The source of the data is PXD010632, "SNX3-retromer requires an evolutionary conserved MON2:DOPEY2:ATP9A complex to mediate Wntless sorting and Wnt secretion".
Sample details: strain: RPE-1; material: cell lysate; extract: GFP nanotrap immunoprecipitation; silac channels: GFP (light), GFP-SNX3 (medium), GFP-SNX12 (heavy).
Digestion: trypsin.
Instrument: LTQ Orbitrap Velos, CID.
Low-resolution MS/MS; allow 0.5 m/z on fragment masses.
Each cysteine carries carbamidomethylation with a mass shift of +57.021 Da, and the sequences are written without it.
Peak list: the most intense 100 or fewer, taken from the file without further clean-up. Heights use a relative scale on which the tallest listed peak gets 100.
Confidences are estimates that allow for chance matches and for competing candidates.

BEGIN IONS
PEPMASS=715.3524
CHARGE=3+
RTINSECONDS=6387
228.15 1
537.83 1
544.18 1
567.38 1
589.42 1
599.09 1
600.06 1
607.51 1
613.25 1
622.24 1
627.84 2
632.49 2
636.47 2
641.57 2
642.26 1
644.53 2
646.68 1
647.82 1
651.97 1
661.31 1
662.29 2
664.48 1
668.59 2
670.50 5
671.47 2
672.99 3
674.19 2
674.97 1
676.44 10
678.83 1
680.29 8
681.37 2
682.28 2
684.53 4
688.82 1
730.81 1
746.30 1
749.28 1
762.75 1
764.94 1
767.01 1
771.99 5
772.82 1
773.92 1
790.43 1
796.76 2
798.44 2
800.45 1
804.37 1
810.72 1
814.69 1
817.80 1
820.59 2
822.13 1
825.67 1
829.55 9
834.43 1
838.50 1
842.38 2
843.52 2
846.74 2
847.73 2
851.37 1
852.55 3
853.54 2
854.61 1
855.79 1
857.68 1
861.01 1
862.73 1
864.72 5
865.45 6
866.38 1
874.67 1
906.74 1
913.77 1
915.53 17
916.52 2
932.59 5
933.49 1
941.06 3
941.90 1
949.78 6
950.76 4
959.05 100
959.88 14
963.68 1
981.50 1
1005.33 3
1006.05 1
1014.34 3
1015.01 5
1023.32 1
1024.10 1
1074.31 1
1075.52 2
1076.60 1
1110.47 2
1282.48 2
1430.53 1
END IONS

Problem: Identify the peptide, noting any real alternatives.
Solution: VQSTADIFGDEEGDLFK[+8.0142]EK[+8.0142] 0.99

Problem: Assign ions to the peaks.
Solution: 680.29 -> y5; 852.55 -> y7; 771.99 -> y13^2; 829.55 -> y14^2; 915.53 -> y16^2; 959.05 -> y17^2; 820.59 -> y14-18^2; 676.44 -> y18-18^3; 681.37 -> y5+i; 853.54 -> y7+i